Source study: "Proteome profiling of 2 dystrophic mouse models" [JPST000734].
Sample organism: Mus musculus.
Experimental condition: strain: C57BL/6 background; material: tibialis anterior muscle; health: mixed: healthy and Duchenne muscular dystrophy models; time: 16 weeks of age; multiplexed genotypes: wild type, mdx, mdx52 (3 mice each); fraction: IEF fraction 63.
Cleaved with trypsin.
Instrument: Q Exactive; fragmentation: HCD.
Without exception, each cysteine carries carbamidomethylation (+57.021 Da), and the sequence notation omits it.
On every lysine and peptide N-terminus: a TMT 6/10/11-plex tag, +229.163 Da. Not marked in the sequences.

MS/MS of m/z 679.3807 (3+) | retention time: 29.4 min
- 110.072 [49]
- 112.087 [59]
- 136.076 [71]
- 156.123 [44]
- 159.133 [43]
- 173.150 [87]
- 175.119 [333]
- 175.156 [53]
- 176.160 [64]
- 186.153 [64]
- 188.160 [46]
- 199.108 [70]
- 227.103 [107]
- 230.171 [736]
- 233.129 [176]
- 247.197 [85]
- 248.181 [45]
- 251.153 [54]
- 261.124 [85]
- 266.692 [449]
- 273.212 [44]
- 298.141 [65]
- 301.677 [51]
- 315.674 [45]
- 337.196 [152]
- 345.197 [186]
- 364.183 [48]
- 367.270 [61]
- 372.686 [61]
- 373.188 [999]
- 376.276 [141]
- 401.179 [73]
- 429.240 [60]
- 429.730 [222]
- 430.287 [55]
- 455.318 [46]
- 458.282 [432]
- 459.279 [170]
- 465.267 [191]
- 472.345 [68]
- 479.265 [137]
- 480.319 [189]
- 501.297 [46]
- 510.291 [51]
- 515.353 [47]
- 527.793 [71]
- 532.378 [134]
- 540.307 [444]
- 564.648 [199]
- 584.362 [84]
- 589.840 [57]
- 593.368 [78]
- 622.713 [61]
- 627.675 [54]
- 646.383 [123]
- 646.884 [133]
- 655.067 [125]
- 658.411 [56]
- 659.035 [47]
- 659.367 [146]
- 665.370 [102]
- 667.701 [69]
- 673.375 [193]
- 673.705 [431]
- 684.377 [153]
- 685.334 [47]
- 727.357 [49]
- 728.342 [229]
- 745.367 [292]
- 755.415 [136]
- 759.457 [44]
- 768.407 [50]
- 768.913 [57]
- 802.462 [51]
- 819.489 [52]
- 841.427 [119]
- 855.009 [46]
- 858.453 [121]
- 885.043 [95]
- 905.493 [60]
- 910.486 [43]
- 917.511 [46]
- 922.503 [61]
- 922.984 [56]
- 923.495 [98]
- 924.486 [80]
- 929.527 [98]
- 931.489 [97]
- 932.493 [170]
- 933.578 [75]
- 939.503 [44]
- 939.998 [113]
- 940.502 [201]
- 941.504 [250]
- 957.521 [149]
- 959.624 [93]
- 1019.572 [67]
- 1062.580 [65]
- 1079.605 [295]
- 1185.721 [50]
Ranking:
- DREDLVPYTGEKR (99%)
PTMs: only the fixed ones; Chemical formula: C83[13C]8H148N22[15N]2O28; Precursor mass error: +4.8 ppm; Matched intensity: 58%; Bonds covered: 10 of 12; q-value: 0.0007; Observed mass: 2035.120 Da; Order taken from the database: T9-E11
Assignments:
  175.12 y1
  532.38 y2
  266.69 y2²⁺
  819.49 y5
  1079.61 y7
  540.31 y7²⁺
  589.84 y8²⁺
  646.38 y9²⁺
  564.65 y12³⁺
  345.20 b1
  501.30 b2
  251.15 b2²⁺
  315.67 b3²⁺
  745.37 b4
  373.19 b4²⁺
  858.45 b5
  429.73 b5²⁺
  957.52 b6
  479.27 b6²⁺
  527.79 b7²⁺
  515.35 y2-NH3
  802.46 y5-NH3
  1062.58 y7-NH3
  727.36 b4-H2O
  728.34 b4-NH3
  364.18 b4-H2O²⁺
  841.43 b5-NH3
  939.50 b6-H2O
  940.50 b6-NH3
  922.50 b12-H2O²⁺
  929.53 a6
  673.38 precursor-H2O³⁺
  673.71 precursor-NH3³⁺
  233.13 int. PY-CO
  261.12 int. PY
  401.18 int. RED
  905.49 int. PYTGEK
  112.09 Imm-R-NH3
  136.08 Imm-Y
  230.17 intact tag
  646.88 y9²⁺ 13C